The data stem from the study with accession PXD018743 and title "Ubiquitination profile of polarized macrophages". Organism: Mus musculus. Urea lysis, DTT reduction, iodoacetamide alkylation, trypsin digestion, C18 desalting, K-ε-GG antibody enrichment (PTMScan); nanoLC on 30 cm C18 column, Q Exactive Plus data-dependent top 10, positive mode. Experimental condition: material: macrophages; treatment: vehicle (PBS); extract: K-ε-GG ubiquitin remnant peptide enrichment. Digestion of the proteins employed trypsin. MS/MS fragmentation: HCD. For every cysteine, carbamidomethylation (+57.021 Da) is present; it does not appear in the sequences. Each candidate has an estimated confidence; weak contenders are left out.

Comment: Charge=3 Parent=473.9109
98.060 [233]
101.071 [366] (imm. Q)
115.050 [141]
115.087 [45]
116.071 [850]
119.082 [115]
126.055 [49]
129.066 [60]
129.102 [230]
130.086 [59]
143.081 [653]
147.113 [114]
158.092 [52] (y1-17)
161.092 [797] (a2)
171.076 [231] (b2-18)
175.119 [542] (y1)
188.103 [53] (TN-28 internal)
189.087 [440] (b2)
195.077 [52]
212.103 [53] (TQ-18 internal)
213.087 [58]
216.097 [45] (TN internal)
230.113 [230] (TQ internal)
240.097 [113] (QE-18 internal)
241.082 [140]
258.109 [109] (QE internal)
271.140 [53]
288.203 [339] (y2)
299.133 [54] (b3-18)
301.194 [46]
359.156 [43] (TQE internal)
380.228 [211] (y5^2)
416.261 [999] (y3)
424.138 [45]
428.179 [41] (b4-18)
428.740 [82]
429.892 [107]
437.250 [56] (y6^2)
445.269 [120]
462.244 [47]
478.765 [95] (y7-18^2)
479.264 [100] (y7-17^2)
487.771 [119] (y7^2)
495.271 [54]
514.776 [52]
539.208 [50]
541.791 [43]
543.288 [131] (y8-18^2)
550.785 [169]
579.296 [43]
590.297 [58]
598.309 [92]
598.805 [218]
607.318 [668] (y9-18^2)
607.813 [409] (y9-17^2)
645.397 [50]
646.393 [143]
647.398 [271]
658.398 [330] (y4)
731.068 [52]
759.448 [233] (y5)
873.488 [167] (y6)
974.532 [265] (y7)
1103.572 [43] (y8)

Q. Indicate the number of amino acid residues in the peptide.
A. 11 residues long.

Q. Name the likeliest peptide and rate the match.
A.
#1 STQETNTK(+114.04)QLR [0.99]

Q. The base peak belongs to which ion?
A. m/z 416.261, ion y3, the last 3 residues (QLR), charge 1+.

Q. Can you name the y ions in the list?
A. y1, y2, y3, y4, y5, y6, y7 and y8.

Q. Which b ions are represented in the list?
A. b2.